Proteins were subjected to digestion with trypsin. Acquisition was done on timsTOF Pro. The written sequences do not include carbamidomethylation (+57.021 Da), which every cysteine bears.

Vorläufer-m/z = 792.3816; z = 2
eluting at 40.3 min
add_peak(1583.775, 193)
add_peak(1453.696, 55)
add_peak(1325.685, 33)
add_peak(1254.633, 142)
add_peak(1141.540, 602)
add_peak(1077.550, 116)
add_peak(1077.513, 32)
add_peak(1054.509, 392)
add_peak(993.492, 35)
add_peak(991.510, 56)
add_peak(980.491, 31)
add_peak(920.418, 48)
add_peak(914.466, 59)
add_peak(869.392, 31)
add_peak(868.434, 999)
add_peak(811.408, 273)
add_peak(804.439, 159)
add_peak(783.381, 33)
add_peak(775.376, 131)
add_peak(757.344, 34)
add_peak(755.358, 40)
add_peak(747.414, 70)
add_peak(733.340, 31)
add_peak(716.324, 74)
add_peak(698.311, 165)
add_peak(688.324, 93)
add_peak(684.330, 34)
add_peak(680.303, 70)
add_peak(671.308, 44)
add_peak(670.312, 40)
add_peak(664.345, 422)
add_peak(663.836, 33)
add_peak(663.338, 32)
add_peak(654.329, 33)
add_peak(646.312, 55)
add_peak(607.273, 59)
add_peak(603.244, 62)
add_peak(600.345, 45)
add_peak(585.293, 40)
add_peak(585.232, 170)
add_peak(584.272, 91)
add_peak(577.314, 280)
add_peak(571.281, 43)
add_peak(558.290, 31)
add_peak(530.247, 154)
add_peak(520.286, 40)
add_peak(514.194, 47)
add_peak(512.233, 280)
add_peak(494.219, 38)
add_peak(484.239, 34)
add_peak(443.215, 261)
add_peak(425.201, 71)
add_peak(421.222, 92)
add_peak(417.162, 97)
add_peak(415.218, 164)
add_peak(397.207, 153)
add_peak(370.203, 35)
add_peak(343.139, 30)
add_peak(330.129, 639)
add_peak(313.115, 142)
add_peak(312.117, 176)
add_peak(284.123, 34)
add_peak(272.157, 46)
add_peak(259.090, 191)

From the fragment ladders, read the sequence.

At charge 2+, a precursor m/z of 792.3816 gives a neutral mass of 1582.749 Da.

y series, read from the C-terminus, beginning at water plus a proton (19.018):
y? 421.222: +402.204 = an unresolved gap
y? 520.286: +99.064 = V
y? 577.314: +57.028 = G
y? 664.345: +87.031 = S
y? 811.408: +147.063 = F
y? 868.434: +57.026 = G
y? 1054.509: +186.075 = W
y? 1141.540: +87.031 = S
y? 1254.633: +113.093 = L/I
y? 1325.685: +71.052 = A
End of the y ladder to MH+: 258.07 = maybe E + E

The b ions, taken from the N-terminus, build up from a proton (1.007):
b2 259.090: +258.083 = maybe E + E
b3 330.129: +71.039 = A
b4 443.215: +113.086 = L/I
b5 530.247: +87.032 = S
b6 716.324: +186.077 = W
b8 920.418: +204.094 = maybe F + G; order not shown

Together the steps give <gap 258.083>ALSWGFSGV<gap 402.204>, with each open stretch written as its mass. Read L as L or I.

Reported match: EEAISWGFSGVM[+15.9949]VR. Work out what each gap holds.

258.083 Da is EE, whose residues add up to 258.085.
402.204 Da is M[+15.9949]VR, whose residues add up to 402.205.
The whole peptide comes to 1582.745 Da, against 1582.749 measured.

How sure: 99%
Assignments: 259.090 = b(2), 312.117 = b(3)-H2O, 330.129 = b(3), 397.207 = y(7)-H2O^2+, 415.218 = a(4), 421.222 = y(3), 425.201 = b(4)-H2O, 443.215 = b(4), 512.233 = b(5)-H2O, 520.286 = y(4), 530.247 = b(5), 571.281 = y(10)^2+, 577.314 = y(5), 600.345 = y(6)-CH4SO, 654.329 = y(12)-H2O^2+, 663.338 = y(12)^2+, 663.836 = y(12)^2+ isotope, 664.345 = y(6), 698.311 = b(6)-H2O, 716.324 = b(6), 747.414 = y(7)-CH4SO, 783.381 = precursor-H2O^2+, 804.439 = y(8)-CH4SO, 811.408 = y(7), 868.434 = y(8), 920.418 = b(8), 1054.509 = y(9), 1077.550 = y(10)-CH4SO, 1141.540 = y(10), 1254.633 = y(11), 1325.685 = y(12)